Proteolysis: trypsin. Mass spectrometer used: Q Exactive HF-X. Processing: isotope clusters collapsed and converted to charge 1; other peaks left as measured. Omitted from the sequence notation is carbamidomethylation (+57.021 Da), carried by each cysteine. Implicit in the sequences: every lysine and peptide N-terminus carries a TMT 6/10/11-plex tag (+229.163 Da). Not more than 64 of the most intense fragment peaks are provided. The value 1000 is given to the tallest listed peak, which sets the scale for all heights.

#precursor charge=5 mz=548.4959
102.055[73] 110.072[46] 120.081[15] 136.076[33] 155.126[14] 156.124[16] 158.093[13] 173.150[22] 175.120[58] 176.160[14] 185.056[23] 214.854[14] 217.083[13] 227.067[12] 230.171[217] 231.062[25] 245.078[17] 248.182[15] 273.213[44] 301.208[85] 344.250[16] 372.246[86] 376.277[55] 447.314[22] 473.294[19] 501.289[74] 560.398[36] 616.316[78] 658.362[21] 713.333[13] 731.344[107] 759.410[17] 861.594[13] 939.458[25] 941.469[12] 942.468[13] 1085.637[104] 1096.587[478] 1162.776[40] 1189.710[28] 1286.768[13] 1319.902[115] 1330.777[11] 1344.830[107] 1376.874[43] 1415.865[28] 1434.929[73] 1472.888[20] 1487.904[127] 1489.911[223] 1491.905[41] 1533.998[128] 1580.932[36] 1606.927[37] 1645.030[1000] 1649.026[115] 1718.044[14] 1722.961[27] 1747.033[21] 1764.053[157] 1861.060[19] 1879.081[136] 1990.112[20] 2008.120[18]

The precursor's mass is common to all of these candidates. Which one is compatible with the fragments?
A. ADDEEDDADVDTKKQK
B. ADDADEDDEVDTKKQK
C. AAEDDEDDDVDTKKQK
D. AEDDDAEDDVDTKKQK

Best fit: C
In terms of matched b and y ions, the counts are 7 for A, 6 for B, 14 for C and 8 for D.

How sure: secure
Explained peaks: tag ion 230.171, y(9) 1764.053, y(10) 1879.081, y(7) 1533.998, y(5) 1319.902, y(8) 1649.026, b(5) 731.344, b(2) 372.246, b(1) 301.208, b(4) 616.316, b(3) 501.289, y(6) 1434.929, E immonium 102.055, y(1) 376.277, a(1) 273.213, y(9)-NH3 1747.033, y(11)-H2O 1990.112, a(3) 473.294, y(10)-H2O 1861.060, y(11) 2008.120, a(2) 344.250, b(5)-H2O 713.333, y(3) 861.594